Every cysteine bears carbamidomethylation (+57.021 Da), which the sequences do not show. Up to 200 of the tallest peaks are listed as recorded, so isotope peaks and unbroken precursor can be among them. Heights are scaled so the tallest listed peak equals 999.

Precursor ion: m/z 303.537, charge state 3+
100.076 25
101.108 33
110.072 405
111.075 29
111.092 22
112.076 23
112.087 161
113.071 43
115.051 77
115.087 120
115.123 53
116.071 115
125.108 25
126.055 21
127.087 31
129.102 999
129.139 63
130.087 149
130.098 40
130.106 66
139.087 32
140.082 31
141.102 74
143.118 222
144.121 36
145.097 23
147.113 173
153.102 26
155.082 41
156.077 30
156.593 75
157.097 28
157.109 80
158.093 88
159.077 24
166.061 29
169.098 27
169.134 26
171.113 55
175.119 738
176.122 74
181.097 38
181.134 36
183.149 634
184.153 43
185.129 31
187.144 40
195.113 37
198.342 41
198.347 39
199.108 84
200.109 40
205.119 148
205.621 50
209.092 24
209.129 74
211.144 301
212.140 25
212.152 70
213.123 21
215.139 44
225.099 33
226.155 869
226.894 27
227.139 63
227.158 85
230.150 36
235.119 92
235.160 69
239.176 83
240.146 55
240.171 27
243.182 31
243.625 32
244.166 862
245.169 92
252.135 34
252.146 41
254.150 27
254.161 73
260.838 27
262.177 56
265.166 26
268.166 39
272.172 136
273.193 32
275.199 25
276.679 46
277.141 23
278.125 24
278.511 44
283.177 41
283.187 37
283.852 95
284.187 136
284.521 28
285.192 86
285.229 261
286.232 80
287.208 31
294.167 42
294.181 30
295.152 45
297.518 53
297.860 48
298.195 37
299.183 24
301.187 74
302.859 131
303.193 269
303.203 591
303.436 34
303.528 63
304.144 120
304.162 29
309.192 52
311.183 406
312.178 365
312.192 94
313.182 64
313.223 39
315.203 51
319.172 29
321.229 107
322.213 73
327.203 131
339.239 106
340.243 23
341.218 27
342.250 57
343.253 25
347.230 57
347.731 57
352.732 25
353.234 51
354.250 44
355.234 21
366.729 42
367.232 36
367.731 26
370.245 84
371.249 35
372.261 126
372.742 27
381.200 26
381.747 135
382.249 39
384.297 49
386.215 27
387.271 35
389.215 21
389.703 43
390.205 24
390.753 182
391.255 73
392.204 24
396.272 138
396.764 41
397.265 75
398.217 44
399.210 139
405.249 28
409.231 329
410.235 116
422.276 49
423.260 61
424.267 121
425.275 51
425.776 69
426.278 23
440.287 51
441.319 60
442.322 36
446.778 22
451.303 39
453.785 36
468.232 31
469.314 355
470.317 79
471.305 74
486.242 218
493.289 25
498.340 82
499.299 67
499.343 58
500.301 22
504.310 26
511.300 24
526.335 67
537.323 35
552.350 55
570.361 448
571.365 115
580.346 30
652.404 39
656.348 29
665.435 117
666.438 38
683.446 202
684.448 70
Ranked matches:
1. KPLTPKPK [0.99]
Modifications: none
Monoisotopic mass: 907.5855 Da
Share of listed intensity explained: 35%
Bonds covered: 7 of 7
Protein's organism: Homo sapiens
Neutral mass: 907.589 Da
Identified fragments:
147.113  y1
244.166  y2
372.261  y3
469.314  y4
235.160  y4++
570.361  y5
683.446  y6
390.753  y7++
260.838  y7+++
226.155  b2
339.239  b3
440.287  b4
665.435  b6
381.747  b7++
129.102  y1-H2O
130.087  y1-NH3
227.139  y2-NH3
354.250  y3-H2O
355.234  y3-NH3
451.303  y4-H2O
552.350  y5-H2O
276.679  y5-H2O++
209.129  b2-NH3
321.229  b3-H2O
322.213  b3-NH3
422.276  b4-H2O
423.260  b4-NH3
372.742  b7-H2O++
101.108  a1
297.860  precursor-NH3+++
294.181  internal PLT-H2O
309.192  internal TPK-H2O
312.192  internal PLT
327.203  internal TPK
227.158  b2 isotope
245.169  y2 isotope
298.195  precursor-NH3+++ isotope
340.243  b3 isotope
382.249  b7++ isotope
391.255  y7++ isotope
470.317  y4 isotope
571.365  y5 isotope
666.438  b6 isotope
684.448  y6 isotope

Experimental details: In terms of species, the sample is from Homo sapiens. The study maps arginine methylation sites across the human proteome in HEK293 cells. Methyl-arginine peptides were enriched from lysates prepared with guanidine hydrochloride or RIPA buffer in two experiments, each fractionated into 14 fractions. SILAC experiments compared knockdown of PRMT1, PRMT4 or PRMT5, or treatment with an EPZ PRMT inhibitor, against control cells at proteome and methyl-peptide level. The sample: strain: HEK293; material: cells; fraction: 04. Digestion was done with trypsin. Note that fragmentation was by HCD.